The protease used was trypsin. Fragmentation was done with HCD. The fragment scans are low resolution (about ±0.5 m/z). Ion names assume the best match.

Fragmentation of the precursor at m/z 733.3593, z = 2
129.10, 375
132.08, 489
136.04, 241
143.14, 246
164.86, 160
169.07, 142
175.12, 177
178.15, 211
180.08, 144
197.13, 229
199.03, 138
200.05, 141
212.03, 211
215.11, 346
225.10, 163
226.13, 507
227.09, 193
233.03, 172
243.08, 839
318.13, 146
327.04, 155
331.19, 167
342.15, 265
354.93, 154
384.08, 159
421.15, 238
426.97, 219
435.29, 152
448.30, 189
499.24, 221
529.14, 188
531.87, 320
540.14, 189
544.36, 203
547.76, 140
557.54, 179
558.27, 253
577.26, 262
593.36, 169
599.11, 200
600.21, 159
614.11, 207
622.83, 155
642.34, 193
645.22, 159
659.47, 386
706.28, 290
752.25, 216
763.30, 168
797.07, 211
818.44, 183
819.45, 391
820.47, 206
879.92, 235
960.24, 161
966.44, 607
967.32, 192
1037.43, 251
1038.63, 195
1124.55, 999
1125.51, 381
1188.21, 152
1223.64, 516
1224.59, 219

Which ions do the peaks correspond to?
1124.55 [y9], 243.08 [b2], 966.44 [y7], 1223.64 [y10], 226.13 [b2-NH3], 819.45 [y6], 1125.51 [y9 isotope], 215.11 [a2], 706.28 [y5], 342.15 [b3], 577.26 [y4], 1037.43 [y8], 1224.59 [y10 isotope], 820.47 [y6 isotope], 967.32 [y7 isotope], 448.30 [y3], 175.12 [y1], 225.10 [b2-H2O], 318.13 [y2-NH3]

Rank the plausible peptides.
NQVSAFLEEIC[Carbamidomethyl]R
Conf.: 0.99

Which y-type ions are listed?
y1, y3, y4, y5, y6, y7, y8, y9 and y10.

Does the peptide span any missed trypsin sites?
No missed cleavages.

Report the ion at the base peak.
The peak at m/z 1124.55 is the ion y9, which here means the last 9 residues (SAFLEEICR), charge 1+.

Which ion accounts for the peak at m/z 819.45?
At m/z 819.45: y6, corresponding to the last 6 residues (LEEICR), charge 1+.